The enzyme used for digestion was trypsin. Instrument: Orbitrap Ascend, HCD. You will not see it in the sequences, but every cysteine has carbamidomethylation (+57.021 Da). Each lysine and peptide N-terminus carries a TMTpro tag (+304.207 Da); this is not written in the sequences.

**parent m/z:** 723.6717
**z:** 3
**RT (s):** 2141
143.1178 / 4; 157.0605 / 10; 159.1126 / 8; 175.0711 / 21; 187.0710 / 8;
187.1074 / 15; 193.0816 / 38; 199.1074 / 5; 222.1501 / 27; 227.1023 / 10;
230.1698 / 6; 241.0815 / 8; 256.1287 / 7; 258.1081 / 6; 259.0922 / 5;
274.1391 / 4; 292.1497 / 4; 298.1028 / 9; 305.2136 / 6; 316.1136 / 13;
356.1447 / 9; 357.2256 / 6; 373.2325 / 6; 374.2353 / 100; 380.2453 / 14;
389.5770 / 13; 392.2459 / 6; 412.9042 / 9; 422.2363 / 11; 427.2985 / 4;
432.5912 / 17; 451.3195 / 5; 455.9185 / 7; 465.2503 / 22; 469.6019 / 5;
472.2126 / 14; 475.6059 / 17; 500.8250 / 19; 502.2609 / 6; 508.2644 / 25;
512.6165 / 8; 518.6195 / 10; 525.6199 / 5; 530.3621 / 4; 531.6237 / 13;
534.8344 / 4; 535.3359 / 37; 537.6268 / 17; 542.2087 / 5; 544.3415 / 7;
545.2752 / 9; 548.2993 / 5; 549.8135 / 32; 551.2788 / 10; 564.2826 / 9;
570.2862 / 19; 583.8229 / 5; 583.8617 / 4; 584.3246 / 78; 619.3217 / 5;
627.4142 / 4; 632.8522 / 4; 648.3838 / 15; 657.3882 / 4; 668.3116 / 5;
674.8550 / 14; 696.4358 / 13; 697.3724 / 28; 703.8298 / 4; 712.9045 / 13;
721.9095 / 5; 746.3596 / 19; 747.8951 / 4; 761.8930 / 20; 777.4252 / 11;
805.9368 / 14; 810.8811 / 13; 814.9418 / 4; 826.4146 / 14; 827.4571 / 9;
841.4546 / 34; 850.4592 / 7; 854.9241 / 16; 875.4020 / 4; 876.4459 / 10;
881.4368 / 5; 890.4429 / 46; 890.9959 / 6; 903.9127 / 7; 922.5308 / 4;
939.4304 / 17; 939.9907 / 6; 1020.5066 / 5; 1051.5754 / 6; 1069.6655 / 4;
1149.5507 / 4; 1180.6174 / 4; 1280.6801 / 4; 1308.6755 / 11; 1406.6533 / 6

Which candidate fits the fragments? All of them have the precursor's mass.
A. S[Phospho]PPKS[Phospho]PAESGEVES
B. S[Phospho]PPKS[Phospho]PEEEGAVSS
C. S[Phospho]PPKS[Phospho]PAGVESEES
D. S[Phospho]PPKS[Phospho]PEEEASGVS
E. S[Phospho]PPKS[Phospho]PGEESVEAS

The answer is B.

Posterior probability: 0.99
Identified fragments: 193.0816 = y2, 292.1497 = y3, 472.2126 = b1, 549.8135 = b4++, 746.3596 = b7++, 810.8811 = b8++, 875.4020 = b9++, 903.9127 = b10++, 939.4304 = b11++, 175.0711 = y2-H2O, 274.1391 = y3-H2O, 500.8250 = b4-H3PO4++, 584.3246 = b5-H3PO4++, 632.8522 = b6-H3PO4++, 697.3724 = b7-H3PO4++, 761.8930 = b8-H3PO4++, 826.4146 = b9-H3PO4++, 854.9241 = b10-H3PO4++, 890.4429 = b11-H3PO4++, 258.1081 = internal-EGA, 298.1028 = internal-EEG-H2O, 316.1136 = internal-EEG, 356.1447 = internal-PEE, 542.2087 = internal-PEEEG, 627.4142 = internal-PPK, 1020.5066 = internal-PPKS[Phospho]PE, 305.2136 = cleaved tag